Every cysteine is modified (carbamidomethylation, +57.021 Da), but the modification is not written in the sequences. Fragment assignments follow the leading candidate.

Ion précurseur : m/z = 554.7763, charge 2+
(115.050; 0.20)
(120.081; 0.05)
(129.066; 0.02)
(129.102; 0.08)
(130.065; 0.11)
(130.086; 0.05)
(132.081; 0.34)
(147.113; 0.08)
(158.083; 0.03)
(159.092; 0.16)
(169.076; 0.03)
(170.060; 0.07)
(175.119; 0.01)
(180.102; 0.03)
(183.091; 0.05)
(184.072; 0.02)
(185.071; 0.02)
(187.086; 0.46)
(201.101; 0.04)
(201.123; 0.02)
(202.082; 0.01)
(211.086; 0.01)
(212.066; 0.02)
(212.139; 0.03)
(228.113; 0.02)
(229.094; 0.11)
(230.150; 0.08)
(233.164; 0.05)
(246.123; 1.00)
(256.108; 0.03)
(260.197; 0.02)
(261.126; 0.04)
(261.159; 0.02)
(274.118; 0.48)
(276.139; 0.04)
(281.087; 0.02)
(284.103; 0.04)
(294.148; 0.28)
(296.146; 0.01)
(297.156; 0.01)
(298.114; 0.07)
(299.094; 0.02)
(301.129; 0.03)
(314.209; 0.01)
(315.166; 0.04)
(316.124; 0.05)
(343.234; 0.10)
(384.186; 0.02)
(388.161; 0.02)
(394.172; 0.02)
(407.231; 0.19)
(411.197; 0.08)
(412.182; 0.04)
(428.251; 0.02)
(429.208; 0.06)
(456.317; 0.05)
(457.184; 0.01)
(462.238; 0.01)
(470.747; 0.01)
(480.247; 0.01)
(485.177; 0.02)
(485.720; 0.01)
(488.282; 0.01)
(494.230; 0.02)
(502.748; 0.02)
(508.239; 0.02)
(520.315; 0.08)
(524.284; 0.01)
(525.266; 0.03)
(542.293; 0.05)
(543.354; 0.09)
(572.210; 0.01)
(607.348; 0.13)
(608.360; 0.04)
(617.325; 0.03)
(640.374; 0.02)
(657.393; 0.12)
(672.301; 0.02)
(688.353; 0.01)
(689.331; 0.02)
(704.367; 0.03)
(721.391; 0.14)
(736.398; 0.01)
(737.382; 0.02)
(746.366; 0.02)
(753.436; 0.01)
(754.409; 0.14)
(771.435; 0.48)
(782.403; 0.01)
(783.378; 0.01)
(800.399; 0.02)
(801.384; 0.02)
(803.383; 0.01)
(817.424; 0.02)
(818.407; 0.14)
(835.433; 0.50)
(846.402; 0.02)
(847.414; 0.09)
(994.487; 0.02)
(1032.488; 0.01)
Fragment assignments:
147.113 → y1 +K
294.148 → y2 +M[Oxidation]
407.231 → y3 +L
520.315 → y4 +L
607.348 → y5 +S
721.391 → y6 +N
835.433 → y7 +N
274.118 → b2 +SW
388.161 → b3 +N
129.102 → y1-H2O
130.086 → y1-NH3
230.150 → y2-CH4SO
276.139 → y2-H2O
343.234 → y3-CH4SO
456.317 → y4-CH4SO
543.354 → y5-CH4SO
657.393 → y6-CH4SO
704.367 → y6-NH3
771.435 → y7-CH4SO
817.424 → y7-H2O
818.407 → y7-NH3
502.748 → y8-NH3++
256.108 → b2-H2O
485.177 → b4-NH3
572.210 → b5-NH3
246.123 → a2
184.072 → internal NS-H2O
201.123 → internal SL
202.082 → internal NS
229.094 → internal NN
261.126 → internal LM[Oxidation]
297.156 → internal NSL-H2O
298.114 → internal NNS-H2O
301.129 → internal WN
314.209 → internal SLL
315.166 → internal NSL
316.124 → internal NNS
428.251 → internal NSLL
429.208 → internal NNSL
159.092 → imm. W
Peptide: SWNNSLLM[Oxidation]K - 99%
Elemental formula: C48H77N13O15S; Cleavages seen: 7 of 8; Taxon: Homo sapiens; Order taken from the database: S1-W2

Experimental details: Source organism: Homo sapiens. The proteins were cleaved with trypsin. Fragmented by HCD.